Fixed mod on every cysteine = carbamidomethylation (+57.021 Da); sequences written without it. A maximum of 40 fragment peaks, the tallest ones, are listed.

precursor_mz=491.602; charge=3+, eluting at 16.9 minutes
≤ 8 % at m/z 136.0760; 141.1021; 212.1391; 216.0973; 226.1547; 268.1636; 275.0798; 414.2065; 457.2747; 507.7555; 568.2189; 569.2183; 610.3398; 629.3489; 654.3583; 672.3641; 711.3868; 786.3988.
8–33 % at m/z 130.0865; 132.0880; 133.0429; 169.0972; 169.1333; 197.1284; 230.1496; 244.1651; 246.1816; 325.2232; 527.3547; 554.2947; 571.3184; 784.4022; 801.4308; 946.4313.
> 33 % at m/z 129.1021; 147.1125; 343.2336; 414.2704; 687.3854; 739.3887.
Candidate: TKLNNTNCLAPVK (0.99)
PTMs: only the fixed ones
Share of listed intensity explained: 82%
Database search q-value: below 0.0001
Organism: Sordaria macrospora
Order taken from the database: T1-K2, A10-P11
Ion assignments:
129.1021	y1-H2O
130.0865	y1-NH3
133.0429	Imm-C(cam)
141.1021	int. AP-CO
147.1125	y1
169.0972	int. AP
169.1333	int. PV-CO
197.1284	int. PV
212.1391	b2-H2O
216.0973	int. NT
230.1496	b2
246.1816	y2
268.1636	int. APV
275.0798	int. NC
325.2232	b3-H2O
343.2336	b3
414.2704	y4
457.2747	b4
527.3547	y5
554.2947	b5-NH3
571.3184	b5
654.3583	b6-H2O
672.3641	b6
687.3854	y6
784.4022	y7-NH3
801.4308	y7
946.4313	b8

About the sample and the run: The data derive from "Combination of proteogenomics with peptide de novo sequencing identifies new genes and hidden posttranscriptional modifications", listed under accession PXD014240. The material is from Sordaria macrospora. Recorded for this sample: strain: R19027 (wild type); genotype: wild type; genome: PRJNA391581; material: mycelium; time: 7 days; medium: BMM liquid medium; method: trypsin digestion, pH 8. The proteins had been digested by trypsin.